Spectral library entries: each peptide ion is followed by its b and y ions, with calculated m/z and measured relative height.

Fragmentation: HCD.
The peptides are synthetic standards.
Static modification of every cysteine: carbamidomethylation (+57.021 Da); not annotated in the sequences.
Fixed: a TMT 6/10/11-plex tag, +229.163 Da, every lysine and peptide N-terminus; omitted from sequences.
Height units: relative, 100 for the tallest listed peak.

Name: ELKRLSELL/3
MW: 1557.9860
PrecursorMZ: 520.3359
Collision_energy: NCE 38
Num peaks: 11
132.102 100 y1
245.186 65 y2
359.213 52 b1
415.281 70 b3++
493.332 13 b4++
544.355 22 y7++
593.390 9 b6++
600.898 57 y8++
657.911 91 b7++
714.453 22 b8++
730.446 13 y6

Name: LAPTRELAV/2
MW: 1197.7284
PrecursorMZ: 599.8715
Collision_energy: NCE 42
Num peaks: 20
118.086 32 y1
189.123 52 y2
294.179 17 y5++
302.207 6 y3
343.254 70 b1
344.703 93 y6++
384.750 26 b5++
393.229 15 y7++
414.291 100 b2
449.271 35 b6++
505.813 20 b7++
511.344 3 b3
541.332 8 b8++
587.351 8 y5
612.392 14 b4
688.399 21 y6
785.452 24 y7
856.489 21 y8
897.536 4 b6
1010.620 1 b7

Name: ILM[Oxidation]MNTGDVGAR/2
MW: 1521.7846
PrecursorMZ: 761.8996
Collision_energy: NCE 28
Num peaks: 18
175.119 22 y1
246.156 1 y2
303.178 4 y3
343.254 41 b1
402.246 100 y4
456.338 19 b2
574.294 2 y6
603.374 6 b3
675.342 2 y7
734.414 3 b4
789.385 4 y8
920.425 6 y9
949.505 2 b6
1067.461 3 y10
1121.553 21 b8
1180.545 7 y11
1220.622 2 b9
1348.680 2 b11

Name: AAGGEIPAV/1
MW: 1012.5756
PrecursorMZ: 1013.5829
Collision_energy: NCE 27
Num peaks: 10
286.176 6 y3
301.207 3 b1
372.244 6 b2
429.266 3 b3
486.287 2 b4
615.330 51 b5
713.383 1 y8
728.414 100 b6
825.467 2 b7
896.504 8 b8

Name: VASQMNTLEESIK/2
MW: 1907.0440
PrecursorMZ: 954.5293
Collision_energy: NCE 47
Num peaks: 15
329.239 100 b1
376.276 63 y1
400.276 64 b2
487.308 47 b3
489.360 12 y2
576.392 16 y3
615.366 50 b4
705.434 6 y4
746.407 18 b5
834.477 4 y5
860.450 21 b6
961.497 10 b7
1048.609 2 y7
1074.582 3 b8
1203.624 2 b9

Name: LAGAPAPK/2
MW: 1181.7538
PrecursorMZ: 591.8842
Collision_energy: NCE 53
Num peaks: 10
343.254 67 b1
376.276 37 y1
414.291 47 b2
471.313 81 b3
473.328 100 y2
542.350 36 b4
544.366 9 y3
639.403 3 b5
641.418 9 y4
710.440 2 b6

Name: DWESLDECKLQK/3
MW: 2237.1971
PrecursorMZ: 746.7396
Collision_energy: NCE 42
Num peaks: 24
345.197 100 b1
376.276 42 y1
487.842 2 y4++
504.334 22 y2
531.276 15 b2
567.857 7 y5++
617.418 15 y3
632.378 9 y6++
660.319 24 b3
689.892 2 y7++
746.434 4 y8++
747.351 15 b4
789.950 4 y9++
811.400 4 b9++
860.435 4 b5
867.942 2 b10++
931.972 2 b11++
947.511 2 y11++
974.676 1 y4
975.462 22 b6
1104.505 6 b7
1134.707 1 y5
1264.535 2 b8
1378.776 1 y7

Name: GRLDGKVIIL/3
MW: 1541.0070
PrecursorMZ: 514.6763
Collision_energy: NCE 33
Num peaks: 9
132.102 4 y1
222.150 4 b2++
245.186 9 y2
336.206 100 b4++
592.879 7 b7++
628.419 4 y9++
649.421 18 b8++
705.964 7 b9++
871.618 20 y6

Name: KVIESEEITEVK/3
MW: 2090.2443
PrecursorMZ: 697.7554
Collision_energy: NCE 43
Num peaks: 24
294.218 58 b1++
343.752 75 b2++
376.276 100 y1
400.294 50 b3++
464.815 60 b4++
475.344 54 y2
508.331 34 b5++
572.853 60 b6++
587.428 21 b1
604.387 23 y3
637.374 60 b7++
686.497 12 b2
693.916 7 b8++
705.434 38 y4
744.440 2 b9++
799.581 6 b3
808.961 1 b10++
818.518 8 y5
928.623 8 b4
947.561 3 y6
1015.655 4 b5
1144.698 6 b6
1163.636 2 y8
1273.740 4 b7

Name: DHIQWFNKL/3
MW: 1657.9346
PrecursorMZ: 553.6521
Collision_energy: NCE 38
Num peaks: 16
132.102 1 y1
241.632 10 b2++
298.174 8 b3++
345.197 21 b1
362.203 45 b4++
455.243 8 b5++
482.256 100 b2
489.360 20 y2
528.777 3 b6++
595.340 42 b3
603.403 44 y3
723.399 26 b4
750.471 33 y4
909.478 1 b5
936.550 15 y5
1064.609 2 y6